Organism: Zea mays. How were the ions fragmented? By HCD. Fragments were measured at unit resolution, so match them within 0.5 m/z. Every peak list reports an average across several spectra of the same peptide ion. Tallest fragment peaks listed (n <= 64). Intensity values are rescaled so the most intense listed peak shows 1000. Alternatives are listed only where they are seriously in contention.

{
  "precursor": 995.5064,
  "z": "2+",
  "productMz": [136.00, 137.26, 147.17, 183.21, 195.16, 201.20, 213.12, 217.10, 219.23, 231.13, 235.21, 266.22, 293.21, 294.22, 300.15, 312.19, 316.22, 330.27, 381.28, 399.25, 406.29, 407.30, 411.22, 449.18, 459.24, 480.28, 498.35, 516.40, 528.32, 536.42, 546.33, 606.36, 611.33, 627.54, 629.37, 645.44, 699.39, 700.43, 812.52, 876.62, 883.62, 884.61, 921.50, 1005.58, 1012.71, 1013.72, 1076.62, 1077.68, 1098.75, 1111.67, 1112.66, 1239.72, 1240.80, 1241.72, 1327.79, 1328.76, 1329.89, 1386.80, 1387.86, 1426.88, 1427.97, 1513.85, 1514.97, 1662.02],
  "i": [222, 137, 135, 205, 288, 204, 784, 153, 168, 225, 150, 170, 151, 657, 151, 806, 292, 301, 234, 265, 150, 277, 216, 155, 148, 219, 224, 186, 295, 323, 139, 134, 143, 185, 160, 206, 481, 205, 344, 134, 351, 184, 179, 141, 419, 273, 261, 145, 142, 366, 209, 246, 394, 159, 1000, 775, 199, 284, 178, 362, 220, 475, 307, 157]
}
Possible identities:
  ETVFSVSEVEALYELFK (99%)
Share of listed intensity explained: 60%
Ion assignments:
1327.79 y(11)
312.19 b(3)-H2O
213.12 b(2)-H2O
1328.76 y(11) isotope
294.22 y(2)
699.39 y(5)
1513.85 y(13)
1012.71 y(8)
1240.80 y(10)
1111.67 y(9)
1426.88 y(12)
883.62 y(7)
812.52 y(6)
536.42 y(4)
1514.97 y(13) isotope
330.27 b(3)
407.30 y(3)
1013.72 y(8) isotope
231.13 b(2)
1427.97 y(12) isotope
1112.66 y(9) isotope
645.44 b(6)-H2O
700.43 y(5) isotope
884.61 y(7) isotope
1241.72 y(10) isotope
459.24 b(4)-H2O
546.33 b(5)-H2O
147.17 y(1)